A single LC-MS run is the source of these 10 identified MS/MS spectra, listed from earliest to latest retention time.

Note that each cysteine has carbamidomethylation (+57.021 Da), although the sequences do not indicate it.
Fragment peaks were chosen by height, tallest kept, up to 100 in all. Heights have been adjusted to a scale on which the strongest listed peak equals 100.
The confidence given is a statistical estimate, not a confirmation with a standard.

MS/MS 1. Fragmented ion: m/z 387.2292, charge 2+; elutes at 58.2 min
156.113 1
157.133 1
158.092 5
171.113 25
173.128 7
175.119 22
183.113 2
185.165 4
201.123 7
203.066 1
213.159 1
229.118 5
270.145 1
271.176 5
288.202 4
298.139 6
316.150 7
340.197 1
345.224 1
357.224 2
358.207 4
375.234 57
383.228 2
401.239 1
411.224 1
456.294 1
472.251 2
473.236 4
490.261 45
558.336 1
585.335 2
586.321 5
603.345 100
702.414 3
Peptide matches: {"AVLDSIR": "99%"}
Calculated mass: 772.4443 Da | Matched intensity: 96% | Measured neutral mass: 772.444 Da
Fragment matches: 158.092 y1-NH3, 171.113 b2, 173.128 internal SI-CO, 175.119 y1, 183.113 internal SI-H2O, 185.165 internal VL-CO, 201.123 internal SI, 203.066 internal DS, 213.159 internal VL, 229.118 internal LD, 271.176 y2-NH3, 288.202 y2, 298.139 internal LDS-H2O, 316.150 internal LDS, 357.224 y3-H2O, 358.207 y3-NH3, 375.234 y3, 472.251 y4-H2O, 473.236 y4-NH3, 490.261 y4, 585.335 y5-H2O, 586.321 y5-NH3, 603.345 y5, 702.414 y6

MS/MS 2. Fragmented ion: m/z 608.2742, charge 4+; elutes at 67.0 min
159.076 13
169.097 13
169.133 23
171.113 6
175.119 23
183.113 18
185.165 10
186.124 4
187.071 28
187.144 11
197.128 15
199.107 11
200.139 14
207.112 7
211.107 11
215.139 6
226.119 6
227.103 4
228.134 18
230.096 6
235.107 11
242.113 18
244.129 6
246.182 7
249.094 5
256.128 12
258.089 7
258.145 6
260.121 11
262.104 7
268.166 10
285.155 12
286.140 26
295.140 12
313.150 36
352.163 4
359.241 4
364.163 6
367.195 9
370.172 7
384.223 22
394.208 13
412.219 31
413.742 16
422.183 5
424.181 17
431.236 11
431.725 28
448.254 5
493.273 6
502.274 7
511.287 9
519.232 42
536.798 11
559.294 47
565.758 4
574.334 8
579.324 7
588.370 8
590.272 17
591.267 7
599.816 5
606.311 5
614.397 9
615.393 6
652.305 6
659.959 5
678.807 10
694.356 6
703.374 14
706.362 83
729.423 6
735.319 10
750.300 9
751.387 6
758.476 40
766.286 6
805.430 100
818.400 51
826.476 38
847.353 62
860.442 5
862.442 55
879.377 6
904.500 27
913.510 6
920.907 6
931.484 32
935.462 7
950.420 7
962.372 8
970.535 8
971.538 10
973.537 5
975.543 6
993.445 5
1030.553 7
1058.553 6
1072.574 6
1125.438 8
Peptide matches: {"INPEHSEGEIAKYDPCAPCSR": "99%"}
Calculated mass: 2429.0740 Da | Matched intensity: 17% | Measured neutral mass: 2429.068 Da
Fragment matches: 175.119 y1, 200.139 a2, 211.107 b2-NH3, 228.134 b2, 260.121 y4 2+, 422.183 y3, 424.181 y7 2+, 519.232 y4, 590.272 y5, 750.300 y6, 847.353 y7, 920.907 b16 2+, 962.372 y8, 1125.438 y9
Likely interfering peptide: SGPAVVFGAGGAAR (2+), giving 242.113 b3, 313.150 b4, 412.219 b5, 431.236 y5, 502.274 y6, 511.287 b6, 559.294 y7, 706.362 y8, 805.430 y9, 904.500 y10

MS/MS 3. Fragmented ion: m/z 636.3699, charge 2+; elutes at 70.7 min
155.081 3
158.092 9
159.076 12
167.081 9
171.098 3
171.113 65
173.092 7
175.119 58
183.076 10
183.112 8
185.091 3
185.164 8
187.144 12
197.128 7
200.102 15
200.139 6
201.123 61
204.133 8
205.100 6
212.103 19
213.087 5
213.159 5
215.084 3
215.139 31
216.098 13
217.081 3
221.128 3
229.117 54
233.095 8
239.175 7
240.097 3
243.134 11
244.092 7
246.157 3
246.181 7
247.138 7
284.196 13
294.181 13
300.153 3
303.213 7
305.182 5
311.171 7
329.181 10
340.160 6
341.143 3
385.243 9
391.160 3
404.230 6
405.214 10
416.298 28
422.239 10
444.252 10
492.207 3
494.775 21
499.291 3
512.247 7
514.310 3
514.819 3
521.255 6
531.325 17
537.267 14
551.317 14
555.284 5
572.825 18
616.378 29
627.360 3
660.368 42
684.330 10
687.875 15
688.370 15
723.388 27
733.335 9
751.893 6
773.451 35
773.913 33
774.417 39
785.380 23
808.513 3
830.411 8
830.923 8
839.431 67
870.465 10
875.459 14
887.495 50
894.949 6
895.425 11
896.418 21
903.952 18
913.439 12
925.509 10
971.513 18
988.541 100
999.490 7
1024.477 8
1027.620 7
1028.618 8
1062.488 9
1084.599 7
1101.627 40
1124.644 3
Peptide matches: {"AVITNIEDLKR": "99%"}
Calculated mass: 1270.7245 Da | Matched intensity: 52% | Measured neutral mass: 1270.725 Da
Fragment matches: 158.092 y1-NH3, 171.113 b2, 175.119 y1, 185.164 internal VI-CO, 187.144 internal IT-CO, 197.128 internal IT-H2O, 201.123 internal DL-CO, 213.159 internal VI, 215.139 internal IT, 216.098 internal TN, 229.117 internal DL, 243.134 internal IE, 284.196 b3, 303.213 y2, 311.171 internal ITN-H2O, 329.181 internal ITN, 385.243 b4, 416.298 y3, 444.252 y7 2+, 494.775 y8 2+, 499.291 b5, 531.325 y4, 551.317 y9 2+, 627.360 p-H2O 2+, 660.368 y5, 773.451 y6, 870.465 y7-NH3, 887.495 y7, 971.513 y8-NH3, 988.541 y8, 1084.599 y9-NH3, 1101.627 y9

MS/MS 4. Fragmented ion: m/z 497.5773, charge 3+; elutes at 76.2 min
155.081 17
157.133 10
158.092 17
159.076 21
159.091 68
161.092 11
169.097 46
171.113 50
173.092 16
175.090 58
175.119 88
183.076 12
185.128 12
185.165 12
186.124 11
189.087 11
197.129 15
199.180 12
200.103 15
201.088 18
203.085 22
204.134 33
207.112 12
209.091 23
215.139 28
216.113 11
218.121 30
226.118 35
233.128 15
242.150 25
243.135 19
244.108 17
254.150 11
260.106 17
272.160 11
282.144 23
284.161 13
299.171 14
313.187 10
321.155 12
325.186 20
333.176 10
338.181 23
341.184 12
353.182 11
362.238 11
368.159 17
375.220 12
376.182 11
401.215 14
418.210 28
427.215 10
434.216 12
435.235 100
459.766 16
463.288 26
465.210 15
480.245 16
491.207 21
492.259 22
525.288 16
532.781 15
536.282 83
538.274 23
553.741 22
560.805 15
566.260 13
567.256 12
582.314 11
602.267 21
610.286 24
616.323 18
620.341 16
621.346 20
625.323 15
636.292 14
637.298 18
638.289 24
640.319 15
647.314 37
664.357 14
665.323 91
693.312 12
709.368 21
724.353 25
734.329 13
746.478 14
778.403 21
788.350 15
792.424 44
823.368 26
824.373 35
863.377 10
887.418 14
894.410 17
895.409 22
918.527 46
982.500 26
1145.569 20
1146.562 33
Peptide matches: {"GLQGLAYWHNGM[+15.9949]K": "90%"}
Calculated mass: 1489.7136 Da | Matched intensity: 13% | Measured neutral mass: 1489.710 Da
Fragment matches: 159.091 immonium W, 171.113 b2, 282.144 b3-NH3, 299.171 b3, 338.181 b4-H2O, 401.215 y4-CH4SO, 465.210 y4, 538.274 y5-CH4SO, 602.267 y5, 724.353 y6-CH4SO, 788.350 y6, 887.418 y7-CH4SO
Likely interfering peptide: VNKYGFIETPYR (3+), giving 175.119 y1, 435.235 y3, 536.282 y4, 665.323 y5, 709.368 b6, 778.403 y6, 982.500 y8, 1145.569 y9

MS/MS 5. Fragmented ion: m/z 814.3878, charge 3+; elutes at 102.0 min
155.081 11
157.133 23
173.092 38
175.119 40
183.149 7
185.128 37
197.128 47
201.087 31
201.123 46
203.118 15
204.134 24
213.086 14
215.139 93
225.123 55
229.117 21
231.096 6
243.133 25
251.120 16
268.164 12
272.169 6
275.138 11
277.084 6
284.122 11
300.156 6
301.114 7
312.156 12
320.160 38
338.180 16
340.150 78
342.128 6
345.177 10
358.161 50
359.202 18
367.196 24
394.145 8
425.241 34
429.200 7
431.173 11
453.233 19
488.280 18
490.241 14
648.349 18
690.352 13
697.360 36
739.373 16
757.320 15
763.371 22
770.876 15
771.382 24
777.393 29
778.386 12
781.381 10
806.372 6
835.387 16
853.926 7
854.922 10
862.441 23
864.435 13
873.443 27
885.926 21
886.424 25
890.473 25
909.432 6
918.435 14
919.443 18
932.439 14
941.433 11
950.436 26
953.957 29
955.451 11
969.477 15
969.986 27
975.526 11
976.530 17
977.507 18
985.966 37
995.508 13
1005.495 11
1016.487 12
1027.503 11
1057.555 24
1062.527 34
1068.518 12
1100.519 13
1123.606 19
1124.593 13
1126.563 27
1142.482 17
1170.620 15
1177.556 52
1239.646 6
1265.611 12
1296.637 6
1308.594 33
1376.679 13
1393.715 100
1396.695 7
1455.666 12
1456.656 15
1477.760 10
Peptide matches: {"ELDIAETEM[+15.9949]PGLMTLREEYGK": "99%"}
Calculated mass: 2440.1502 Da | Matched intensity: 41% | Measured neutral mass: 2440.142 Da
Fragment matches: 204.134 y2, 215.139 a2, 225.123 b2-H2O, 243.133 b2, 268.164 internal PGL, 300.156 internal DIA, 340.150 b3-H2O, 358.161 b3, 367.196 y3, 429.200 internal DIAE, 431.173 internal AETE, 453.233 b4-H2O, 697.360 y12 2+, 763.371 y6-H2O, 770.876 y13 2+, 771.382 y13 2+ iso1, 781.381 y6, 835.387 y14 2+, 853.926 y15-CH4SO 2+, 885.926 y15 2+, 886.424 y15 2+ iso1, 941.433 y16-H2O 2+, 950.436 y16 2+, 953.957 y17-CH4SO 2+, 977.507 y8-H2O, 985.966 y17 2+, 995.508 y8, 1126.563 y9, 1239.646 y10, 1296.637 y11, 1376.679 y12-NH3, 1393.715 y12

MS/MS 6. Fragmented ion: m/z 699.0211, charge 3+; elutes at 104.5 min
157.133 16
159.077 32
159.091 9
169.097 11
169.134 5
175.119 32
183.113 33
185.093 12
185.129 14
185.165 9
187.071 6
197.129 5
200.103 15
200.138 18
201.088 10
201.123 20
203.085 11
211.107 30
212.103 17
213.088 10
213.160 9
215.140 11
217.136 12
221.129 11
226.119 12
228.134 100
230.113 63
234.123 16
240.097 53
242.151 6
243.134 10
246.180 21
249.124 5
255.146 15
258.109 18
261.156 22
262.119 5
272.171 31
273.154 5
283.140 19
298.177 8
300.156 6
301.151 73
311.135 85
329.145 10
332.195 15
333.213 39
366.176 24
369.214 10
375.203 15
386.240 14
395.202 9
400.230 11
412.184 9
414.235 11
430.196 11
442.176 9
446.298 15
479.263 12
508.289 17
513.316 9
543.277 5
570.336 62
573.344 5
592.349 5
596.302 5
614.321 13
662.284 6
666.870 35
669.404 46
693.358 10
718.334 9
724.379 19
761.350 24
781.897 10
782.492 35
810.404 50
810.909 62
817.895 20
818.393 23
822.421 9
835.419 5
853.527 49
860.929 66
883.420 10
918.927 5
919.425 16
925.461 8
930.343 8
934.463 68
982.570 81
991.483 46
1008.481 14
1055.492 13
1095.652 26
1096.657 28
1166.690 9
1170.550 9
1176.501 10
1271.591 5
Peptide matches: {"INFTGDDAREGLTCVLSVK": "99%"}
Calculated mass: 2094.0416 Da | Matched intensity: 30% | Measured neutral mass: 2094.041 Da
Fragment matches: 200.138 a2, 211.107 b2-NH3, 215.140 y4-NH3 2+, 228.134 b2, 246.180 y2, 300.156 internal EGL, 333.213 y3, 375.203 b3, 446.298 y4, 666.870 y12 2+, 724.379 y13 2+, 781.897 y14 2+, 810.404 y15 2+, 810.909 y15 2+ iso1, 860.929 y16 2+, 925.461 y17-H2O 2+, 934.463 y17 2+, 991.483 y18 2+, 1271.591 b12-H2O

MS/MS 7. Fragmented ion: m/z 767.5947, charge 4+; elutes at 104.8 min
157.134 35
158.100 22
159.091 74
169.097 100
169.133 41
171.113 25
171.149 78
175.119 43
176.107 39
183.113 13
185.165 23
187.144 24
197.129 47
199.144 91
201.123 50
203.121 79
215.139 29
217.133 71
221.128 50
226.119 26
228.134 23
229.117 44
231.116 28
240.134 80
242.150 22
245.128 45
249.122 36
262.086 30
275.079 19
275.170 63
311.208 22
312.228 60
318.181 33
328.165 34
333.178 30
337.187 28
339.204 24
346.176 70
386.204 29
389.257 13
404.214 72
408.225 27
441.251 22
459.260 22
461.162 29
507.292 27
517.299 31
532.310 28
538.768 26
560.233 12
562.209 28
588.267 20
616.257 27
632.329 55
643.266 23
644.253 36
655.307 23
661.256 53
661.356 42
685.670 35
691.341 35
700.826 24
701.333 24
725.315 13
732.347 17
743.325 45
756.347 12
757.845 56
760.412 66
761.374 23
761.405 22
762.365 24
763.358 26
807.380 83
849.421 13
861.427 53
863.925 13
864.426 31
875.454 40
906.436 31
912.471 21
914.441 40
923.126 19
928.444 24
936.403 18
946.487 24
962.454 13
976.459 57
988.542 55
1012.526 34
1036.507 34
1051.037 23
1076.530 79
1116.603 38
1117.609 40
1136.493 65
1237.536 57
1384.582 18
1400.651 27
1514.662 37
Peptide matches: {"VTCNWVPAPAAVNSDTFTCDTQDIEGAK": "90%"}
Calculated mass: 3066.3699 Da | Matched intensity: 29% | Measured neutral mass: 3066.350 Da
Fragment matches: 159.091 immonium W, 183.113 b2-H2O, 201.123 b2, 240.134 internal APA, 242.150 internal AAV, 275.170 y3, 337.187 internal PAPA, 339.204 internal PAAV, 386.204 y4-H2O, 404.214 y4, 408.225 internal PAPAA, 461.162 internal CNW, 507.292 internal PAPAAV, 517.299 y5, 560.233 y10-NH3 2+, 562.209 internal TCNW, 632.329 y6, 643.266 b5-H2O, 644.253 b5-NH3, 743.325 y13 2+, 763.358 p-NH3 4+, 861.427 y8, 928.444 b8, 976.459 y9, 1136.493 y10, 1237.536 y11, 1384.582 y12

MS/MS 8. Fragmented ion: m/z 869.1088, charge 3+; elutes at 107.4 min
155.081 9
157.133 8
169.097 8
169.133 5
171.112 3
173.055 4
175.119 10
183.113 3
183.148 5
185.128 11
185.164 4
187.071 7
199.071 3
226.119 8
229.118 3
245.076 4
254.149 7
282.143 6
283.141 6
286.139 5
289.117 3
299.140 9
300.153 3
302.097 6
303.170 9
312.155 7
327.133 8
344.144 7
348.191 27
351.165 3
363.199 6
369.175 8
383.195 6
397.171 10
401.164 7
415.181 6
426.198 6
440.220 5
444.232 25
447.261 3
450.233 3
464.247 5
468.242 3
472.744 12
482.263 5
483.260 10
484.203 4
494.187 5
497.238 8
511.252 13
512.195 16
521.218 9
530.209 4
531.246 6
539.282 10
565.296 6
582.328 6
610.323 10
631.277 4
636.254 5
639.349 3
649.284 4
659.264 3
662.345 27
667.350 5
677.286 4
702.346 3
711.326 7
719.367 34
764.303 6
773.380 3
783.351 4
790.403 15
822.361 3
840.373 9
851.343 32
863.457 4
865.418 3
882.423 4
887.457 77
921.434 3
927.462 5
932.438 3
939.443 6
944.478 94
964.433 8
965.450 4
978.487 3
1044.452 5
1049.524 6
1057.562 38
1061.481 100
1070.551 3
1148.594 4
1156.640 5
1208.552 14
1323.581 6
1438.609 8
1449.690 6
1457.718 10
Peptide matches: {"AIYYVGPVDAVGDEVIGPAGPTTSTR": "99%"}
Calculated mass: 2604.3071 Da | Matched intensity: 64% | Measured neutral mass: 2604.305 Da
Fragment matches: 155.081 internal GP, 157.133 a2, 169.097 internal PA, 171.112 internal AV, 173.055 internal GD, 175.119 y1, 185.128 b2, 187.071 internal DA, 226.119 internal GPA, 229.118 internal EV, 245.076 internal DE, 254.149 internal VGP, 282.143 internal PTT-H2O, 283.141 internal GPAG, 286.139 internal VDA, 299.140 internal YY-CO, 300.153 internal PTT, 302.097 internal GDE, 312.155 internal PVD, 327.133 internal YY, 344.144 internal DEV, 348.191 b3, 363.199 y3, 369.175 internal GPVD, 383.195 internal PVDA, 401.164 internal VGDE, 426.198 internal YYV, 440.220 internal IYY, 444.232 y9 2+, 464.247 y4, 472.744 y10 2+, 482.263 internal PVDAV, 483.260 a4, 511.252 b4, 539.282 internal IYYV, 565.296 y5, 582.328 a5, 610.323 b5, 639.349 a6, 662.345 y6, 667.350 b6, 702.346 y7-NH3, 719.367 y7, 773.380 y8-NH3, 790.403 y8, 863.457 b8, 887.457 y9, 927.462 y10-NH3, 944.478 y10, 978.487 b9, 1049.524 b10, 1057.562 y11, 1148.594 b11, 1156.640 y12, 1449.690 b14, 1457.718 y15

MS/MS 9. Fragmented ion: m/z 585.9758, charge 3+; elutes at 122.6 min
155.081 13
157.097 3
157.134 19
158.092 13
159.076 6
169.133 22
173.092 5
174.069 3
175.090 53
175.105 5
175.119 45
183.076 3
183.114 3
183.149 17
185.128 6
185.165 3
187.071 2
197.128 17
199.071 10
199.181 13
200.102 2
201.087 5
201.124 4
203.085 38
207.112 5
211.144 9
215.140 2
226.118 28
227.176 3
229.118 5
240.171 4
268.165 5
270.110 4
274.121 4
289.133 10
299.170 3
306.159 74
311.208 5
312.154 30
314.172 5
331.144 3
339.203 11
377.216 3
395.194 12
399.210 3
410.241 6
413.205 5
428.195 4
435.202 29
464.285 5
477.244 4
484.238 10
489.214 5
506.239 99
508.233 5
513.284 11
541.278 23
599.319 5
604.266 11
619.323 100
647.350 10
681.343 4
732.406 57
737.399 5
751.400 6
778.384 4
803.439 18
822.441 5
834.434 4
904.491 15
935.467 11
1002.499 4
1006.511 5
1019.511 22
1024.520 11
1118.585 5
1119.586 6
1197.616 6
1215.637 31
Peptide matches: {"AMAGPLPVDTALLAEMR": "99%"}
Calculated mass: 1754.9059 Da | Matched intensity: 86% | Measured neutral mass: 1754.906 Da
Fragment matches: 155.081 internal GP, 157.134 internal AL-CO, 158.092 y1-NH3, 169.133 internal PV-CO, 173.092 internal TA, 175.090 a2, 175.119 y1, 183.076 internal AE-H2O, 183.149 internal PL-CO, 185.128 internal AL, 197.128 internal PV, 199.181 internal LL-CO, 201.087 internal AE, 203.085 b2, 211.144 internal PL, 226.118 internal AGP, 227.176 internal LL, 268.165 internal GPL, 274.121 b3, 289.133 y2-NH3, 306.159 y2, 312.154 internal PVD, 314.172 internal LAE, 331.144 b4, 339.203 internal AGPL, 413.205 internal PVDT, 428.195 b5, 435.202 y3, 484.238 internal PVDTA, 489.214 y4-NH3, 506.239 y4, 513.284 a6, 541.278 b6, 599.319 y11-H2O 2+, 619.323 y5, 732.406 y6, 737.399 b8, 803.439 y7, 904.491 y8, 935.467 b10-H2O, 1002.499 y9-NH3, 1006.511 b11-H2O, 1019.511 y9, 1024.520 b11, 1118.585 y10, 1119.586 b12-H2O, 1215.637 y11

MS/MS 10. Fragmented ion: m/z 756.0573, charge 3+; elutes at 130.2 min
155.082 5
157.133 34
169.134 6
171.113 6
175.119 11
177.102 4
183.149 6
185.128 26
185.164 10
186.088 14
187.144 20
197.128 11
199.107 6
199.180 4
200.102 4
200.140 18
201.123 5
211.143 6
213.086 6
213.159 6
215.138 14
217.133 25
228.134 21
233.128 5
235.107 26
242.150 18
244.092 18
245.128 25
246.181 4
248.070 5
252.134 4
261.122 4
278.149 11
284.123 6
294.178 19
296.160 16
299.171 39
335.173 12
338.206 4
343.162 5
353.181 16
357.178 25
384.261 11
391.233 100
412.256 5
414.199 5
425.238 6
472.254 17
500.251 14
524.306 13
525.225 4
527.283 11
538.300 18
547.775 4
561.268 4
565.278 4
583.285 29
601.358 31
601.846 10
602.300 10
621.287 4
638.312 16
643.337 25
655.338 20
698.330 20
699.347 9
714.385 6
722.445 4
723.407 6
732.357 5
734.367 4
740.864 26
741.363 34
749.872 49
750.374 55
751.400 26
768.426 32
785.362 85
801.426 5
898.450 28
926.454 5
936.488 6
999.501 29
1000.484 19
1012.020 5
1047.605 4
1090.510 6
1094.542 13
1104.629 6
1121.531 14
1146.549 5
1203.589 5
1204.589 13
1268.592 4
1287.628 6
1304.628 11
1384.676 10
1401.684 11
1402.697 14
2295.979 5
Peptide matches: {"LANLDQLPPTGFTISCFPFK": "99%"}
Calculated mass: 2265.1504 Da | Matched intensity: 72% | Measured neutral mass: 2265.150 Da
Fragment matches: 157.133 a2, 171.113 internal PT-CO, 183.149 internal LP-CO, 185.128 b2, 186.088 internal AN, 187.144 internal TI-CO, 197.128 internal TI-H2O, 199.107 internal PT, 200.140 internal NL-CO, 201.123 internal IS, 211.143 internal LP, 215.138 internal TI, 217.133 internal FP-CO, 228.134 internal NL, 242.150 internal QL, 244.092 internal DQ, 245.128 internal FP, 248.070 internal SC, 278.149 internal PPT-H2O, 294.178 y2, 296.160 internal PPT, 299.171 b3, 343.162 internal NLD, 353.181 internal PPTG, 357.178 internal LDQ, 384.261 a4, 391.233 y3, 412.256 b4, 414.199 internal ANLD, 500.251 y8 2+, 527.283 b5, 538.300 y4, 565.278 y9-NH3 2+, 602.300 y10 2+, 638.312 b6-NH3, 655.338 b6, 698.330 y5, 740.864 y13-H2O 2+, 741.363 y13-NH3 2+, 749.872 y13 2+, 750.374 p-NH3 3+, 751.400 b7-NH3, 768.426 b7, 785.362 y6, 898.450 y7, 999.501 y8, 1146.549 y9, 1203.589 y10, 1304.628 y11, 1384.676 y12-NH3, 1401.684 y12, 1402.697 y12 iso1

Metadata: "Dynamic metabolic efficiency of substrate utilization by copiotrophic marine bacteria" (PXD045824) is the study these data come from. Organisms in this study: Alteromonas macleodii and Ruegeria pomeroyi DSS-3. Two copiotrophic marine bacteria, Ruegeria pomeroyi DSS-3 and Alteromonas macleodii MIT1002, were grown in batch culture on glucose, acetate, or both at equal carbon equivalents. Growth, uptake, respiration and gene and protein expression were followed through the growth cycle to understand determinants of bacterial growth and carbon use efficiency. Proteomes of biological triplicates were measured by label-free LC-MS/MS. The sample: strain: DSS-3; material: cells; medium: acetate. The proteins underwent trypsin digestion. The mass spectrometer was Orbitrap Fusion.